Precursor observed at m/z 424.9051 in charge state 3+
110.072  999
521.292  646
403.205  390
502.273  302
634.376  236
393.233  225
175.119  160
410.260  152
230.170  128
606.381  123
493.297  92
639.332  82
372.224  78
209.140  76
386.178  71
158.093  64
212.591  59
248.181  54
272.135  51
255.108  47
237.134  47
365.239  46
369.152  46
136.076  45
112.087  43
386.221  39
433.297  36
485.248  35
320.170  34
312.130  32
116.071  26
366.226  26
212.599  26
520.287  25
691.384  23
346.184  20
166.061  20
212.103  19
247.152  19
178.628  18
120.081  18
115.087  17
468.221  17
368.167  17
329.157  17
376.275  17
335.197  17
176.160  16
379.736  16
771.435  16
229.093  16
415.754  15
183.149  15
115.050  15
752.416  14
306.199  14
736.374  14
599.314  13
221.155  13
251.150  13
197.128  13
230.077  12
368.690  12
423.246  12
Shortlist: {"[TMT6plex]-YQIHVGGNR": "99%"}
Mods: a TMT 6/10/11-plex tag on the N-terminus | Calculated monoisotopic mass: 1271.6938 Da | Precursor error: -0.2 ppm | Bonds covered: 7 of 8 | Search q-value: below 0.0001 | Source protein: Cytochrome f (petA, Q31NV8) | Protein positions: 187-195 | Taxon: Synechococcus elongatus
Assignments: imm(H) at 110.072, imm(R-NH3) at 112.087, int. GG at 115.050, imm(Y) at 136.076, y(1)-NH3 at 158.093, y(1) at 175.119, int. HV-CO at 209.140, int. GGN at 229.093, tag ion at 230.170, int. HV at 237.134, int. IH at 251.150, y(2)-NH3 at 272.135, y(6)^2 at 320.170, y(3)-NH3 at 329.157, y(3) at 346.184, a(1) at 365.239, y(4)-NH3 at 386.178, b(4)^2 at 386.221, b(1) at 393.233, y(4) at 403.205, y(5)-NH3 at 485.248, a(2) at 493.297, y(5) at 502.273, b(2) at 521.292, a(3) at 606.381, b(3) at 634.376, y(6) at 639.332, y(7) at 752.416, b(4) at 771.435

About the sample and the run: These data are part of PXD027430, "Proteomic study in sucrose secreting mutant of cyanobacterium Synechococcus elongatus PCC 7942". The specimen is from Synechococcus elongatus PCC 7942 = FACHB-805. Recorded for this sample: strain: PCC 7942. Protein digestion was performed with trypsin. Acquisition was done on Q Exactive HF.